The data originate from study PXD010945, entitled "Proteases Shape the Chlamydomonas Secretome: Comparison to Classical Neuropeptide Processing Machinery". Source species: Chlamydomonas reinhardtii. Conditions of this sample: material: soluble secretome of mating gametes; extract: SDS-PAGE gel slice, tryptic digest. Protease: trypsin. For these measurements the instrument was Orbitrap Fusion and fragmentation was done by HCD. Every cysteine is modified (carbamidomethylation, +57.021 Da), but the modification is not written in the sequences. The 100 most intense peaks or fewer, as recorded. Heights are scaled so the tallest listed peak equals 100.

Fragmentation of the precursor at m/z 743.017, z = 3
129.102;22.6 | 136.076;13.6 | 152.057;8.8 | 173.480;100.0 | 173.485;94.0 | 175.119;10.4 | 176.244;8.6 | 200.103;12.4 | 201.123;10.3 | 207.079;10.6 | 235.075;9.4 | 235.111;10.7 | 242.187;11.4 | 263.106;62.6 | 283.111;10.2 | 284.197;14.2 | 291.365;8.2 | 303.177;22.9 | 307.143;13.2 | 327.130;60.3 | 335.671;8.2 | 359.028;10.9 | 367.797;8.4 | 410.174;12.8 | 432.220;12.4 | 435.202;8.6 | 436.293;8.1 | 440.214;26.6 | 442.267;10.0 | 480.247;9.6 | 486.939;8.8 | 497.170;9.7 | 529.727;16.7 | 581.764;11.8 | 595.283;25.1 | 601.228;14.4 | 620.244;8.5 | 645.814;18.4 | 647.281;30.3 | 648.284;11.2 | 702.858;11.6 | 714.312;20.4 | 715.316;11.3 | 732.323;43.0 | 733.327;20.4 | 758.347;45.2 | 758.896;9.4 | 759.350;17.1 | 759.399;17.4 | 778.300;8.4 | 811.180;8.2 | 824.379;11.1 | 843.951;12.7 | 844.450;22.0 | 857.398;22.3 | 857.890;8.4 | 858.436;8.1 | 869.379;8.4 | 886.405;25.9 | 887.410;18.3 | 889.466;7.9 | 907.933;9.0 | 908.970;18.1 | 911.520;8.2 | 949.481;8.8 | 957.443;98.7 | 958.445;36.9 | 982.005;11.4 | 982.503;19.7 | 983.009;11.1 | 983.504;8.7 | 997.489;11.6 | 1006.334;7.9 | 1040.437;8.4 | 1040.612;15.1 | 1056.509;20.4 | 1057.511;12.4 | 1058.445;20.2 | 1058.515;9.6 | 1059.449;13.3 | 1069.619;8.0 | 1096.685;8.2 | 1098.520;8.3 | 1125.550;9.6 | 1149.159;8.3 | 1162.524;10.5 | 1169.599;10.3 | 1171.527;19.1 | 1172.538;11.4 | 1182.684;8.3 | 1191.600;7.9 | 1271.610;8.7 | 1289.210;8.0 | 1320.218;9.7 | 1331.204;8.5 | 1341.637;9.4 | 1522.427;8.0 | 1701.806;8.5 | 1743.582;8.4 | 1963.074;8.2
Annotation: 136.076 [immonium Y], 175.119 [y(1)], 207.079 [a(2)], 235.075 [b(2)], 284.197 [int(LVA)], 303.177 [y(2)], 327.130 [int(PND)], 432.220 [y(3)], 440.214 [int(LPND)], 595.283 [y(4)], 601.228 [b(6)-H2O], 714.312 [b(7)-H2O], 715.316 [b(7)-H2O 13C], 732.323 [b(7)], 733.327 [b(7) 13C], 758.347 [y(5)], 759.350 [y(5) 13C], 869.379 [y(6)-NH3], 886.405 [y(6)], 887.410 [y(6) 13C], 957.443 [y(7)], 958.445 [y(7) 13C], 1040.437 [b(10)-H2O], 1056.509 [y(8)], 1057.511 [y(8) 13C], 1058.445 [b(10)], 1058.515 [y(8) 13C2], 1059.449 [b(10) 13C], 1169.599 [y(9)], 1171.527 [b(11)], 1172.538 [b(11) 13C], 1341.637 [b(13)]
Possible peptides:
1. M(ox)SPGTELPNDLVAQYYEQR - 0.99
Elemental formula: C96H147N25O34S | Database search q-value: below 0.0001 | From protein: NADH:flavin oxidoreductase/NADH oxidase N-terminal domain-containing protein (CHLRE_17g727300v5, A8J6R7) | Location: 35-53 | Organism: Chlamydomonas reinhardtii